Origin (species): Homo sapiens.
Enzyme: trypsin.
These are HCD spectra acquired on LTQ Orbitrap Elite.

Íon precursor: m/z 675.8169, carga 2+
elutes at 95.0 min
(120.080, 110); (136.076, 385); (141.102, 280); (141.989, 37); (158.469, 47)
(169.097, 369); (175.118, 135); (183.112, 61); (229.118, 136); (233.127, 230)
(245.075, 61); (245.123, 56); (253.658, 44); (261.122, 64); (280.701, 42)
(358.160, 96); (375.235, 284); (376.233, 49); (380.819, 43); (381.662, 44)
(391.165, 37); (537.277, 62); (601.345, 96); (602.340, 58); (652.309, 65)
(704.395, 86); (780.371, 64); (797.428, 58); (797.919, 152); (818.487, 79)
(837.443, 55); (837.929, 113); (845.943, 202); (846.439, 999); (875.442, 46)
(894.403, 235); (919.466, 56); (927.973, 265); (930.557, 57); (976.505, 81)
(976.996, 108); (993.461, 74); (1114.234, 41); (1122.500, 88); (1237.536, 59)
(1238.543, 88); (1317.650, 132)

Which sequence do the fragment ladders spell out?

The precursor's neutral mass is 1349.619 Da, given m/z 675.8169 and charge 2+.

Here is the y series, read from the C-terminus and starting from water plus a proton (19.018):
y1 175.118: +156.100 = R
y? 537.277: +362.159 = a stretch of undetermined residues
y? 652.309: +115.032 = D
y? 780.371: +128.062 = Q
y? 894.403: +114.032 = N
y? 993.461: +99.058 = V
y? 1122.500: +129.039 = E
y? 1237.536: +115.036 = D
Remainder from the last y ion to MH+: 113.09 = L/I

b series, N-terminal end first, starting from the mass of a proton (1.007):
b2 229.118: +228.111 = a gap that could be D + L/I, or E + V, or M + P
b3 358.160: +129.042 = E

These singly charged ions give only part of the sequence: LDEVNQD<362.159>R. I and L are not distinguished.

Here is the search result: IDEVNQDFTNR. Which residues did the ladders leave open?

362.159: FTN, 362.159 by calculation
Total: 1349.621 Da calculated, 1349.619 Da from the precursor.

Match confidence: almost certain, 99%
What each peak is:
120.080  imm F
175.118  y1
229.118  b2
358.160  b3
537.277  y4
652.309  y5
780.371  y6
894.403  y7
993.461  y8
1122.500  y9
1237.536  y10
1238.543  y10 iso1